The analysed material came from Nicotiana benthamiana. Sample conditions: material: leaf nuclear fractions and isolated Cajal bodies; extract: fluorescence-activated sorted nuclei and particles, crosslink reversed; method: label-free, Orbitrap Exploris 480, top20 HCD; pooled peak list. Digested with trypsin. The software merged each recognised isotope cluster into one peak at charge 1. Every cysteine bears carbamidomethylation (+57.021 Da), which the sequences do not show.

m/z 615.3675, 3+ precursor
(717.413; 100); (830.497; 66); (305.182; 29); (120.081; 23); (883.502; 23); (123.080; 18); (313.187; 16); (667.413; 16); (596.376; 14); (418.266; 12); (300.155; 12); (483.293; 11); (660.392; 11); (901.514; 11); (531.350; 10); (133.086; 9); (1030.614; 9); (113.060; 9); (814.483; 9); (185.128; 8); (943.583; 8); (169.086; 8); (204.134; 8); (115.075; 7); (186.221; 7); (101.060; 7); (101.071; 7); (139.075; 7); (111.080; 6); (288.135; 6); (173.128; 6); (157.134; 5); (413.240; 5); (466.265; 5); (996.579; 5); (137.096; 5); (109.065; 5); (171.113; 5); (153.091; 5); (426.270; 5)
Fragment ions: [(204.134, "y2 +GK"), (305.182, "y3 +T"), (418.266, "y4 +I"), (531.350, "y5 +I"), (660.392, "y6 +E"), (717.413, "y7 +G"), (830.497, "y8 +I"), (943.583, "y9 +I"), (1030.614, "y10 +S"), (185.128, "b2 +LA"), (313.187, "b3 +Q"), (426.270, "b4 +L"), (483.293, "b5 +G"), (596.376, "b6 +I"), (667.413, "b7 +A"), (814.483, "b8 +F"), (901.514, "b9 +S"), (466.265, "b5-NH3"), (883.502, "b9-H2O"), (996.579, "b10-H2O"), (157.134, "a2"), (171.113, "int LG"), (300.155, "int IGE"), (413.240, "int IIGE"), (101.071, "immonium Q"), (120.081, "immonium F")]
Interpretation: LAQLGIAFSIIGEIITGK
Confidence in the match: 99%
Elemental formula: C86H146N20O24; Precursor error: -0.7 ppm; Matched intensity: 80%; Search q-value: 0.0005; Observed mass: 1843.081 Da; Residues whose order the peaks leave open: L1-A2, G17-K18